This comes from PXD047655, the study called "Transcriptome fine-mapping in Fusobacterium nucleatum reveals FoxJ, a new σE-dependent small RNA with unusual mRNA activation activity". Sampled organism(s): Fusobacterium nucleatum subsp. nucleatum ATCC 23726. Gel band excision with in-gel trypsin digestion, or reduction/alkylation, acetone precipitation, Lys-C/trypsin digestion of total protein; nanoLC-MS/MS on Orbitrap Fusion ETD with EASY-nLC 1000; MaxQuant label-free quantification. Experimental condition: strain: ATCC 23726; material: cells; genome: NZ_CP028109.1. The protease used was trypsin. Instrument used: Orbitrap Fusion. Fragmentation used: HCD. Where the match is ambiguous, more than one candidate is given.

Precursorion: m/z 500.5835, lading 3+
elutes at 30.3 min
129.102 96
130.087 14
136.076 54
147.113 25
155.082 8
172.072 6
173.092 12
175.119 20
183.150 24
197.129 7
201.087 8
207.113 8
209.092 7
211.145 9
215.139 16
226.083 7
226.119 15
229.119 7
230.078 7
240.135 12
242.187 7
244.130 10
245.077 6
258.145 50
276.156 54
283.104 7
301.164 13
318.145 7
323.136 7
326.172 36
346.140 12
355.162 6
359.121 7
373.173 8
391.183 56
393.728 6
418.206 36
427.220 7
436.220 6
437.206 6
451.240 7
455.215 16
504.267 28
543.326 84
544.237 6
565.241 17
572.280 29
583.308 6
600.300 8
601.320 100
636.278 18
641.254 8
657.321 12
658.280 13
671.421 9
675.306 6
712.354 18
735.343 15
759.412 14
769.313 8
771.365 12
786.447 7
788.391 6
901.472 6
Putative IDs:
* IKDNEGNQPIDEK, secure, 99%
PTMs: none; Precursor mass error: +1.5 ppm; From protein: Pyrrolidone-carboxylate peptidase (pcp, Q8RI83); Location: 90-102; Species: Fusobacterium nucleatum; Order taken from the database: I1-K2, D3-E5
Fragment matches: 601.320: y5; 129.102: y1-H2O; 391.183: y3; 276.156: y2; 258.145: y2-H2O; 326.172: PID internal; 504.267: y4; 147.113: y1; 712.354: y6-NH3; 455.215: PIDE internal; 130.087: y1-NH3; 301.164: y5^2+; 771.365: b7; 657.321: b6; 373.173: y3-H2O; 600.300: b5; 359.121: DNE internal; 242.187: b2; 583.308: y5-H2O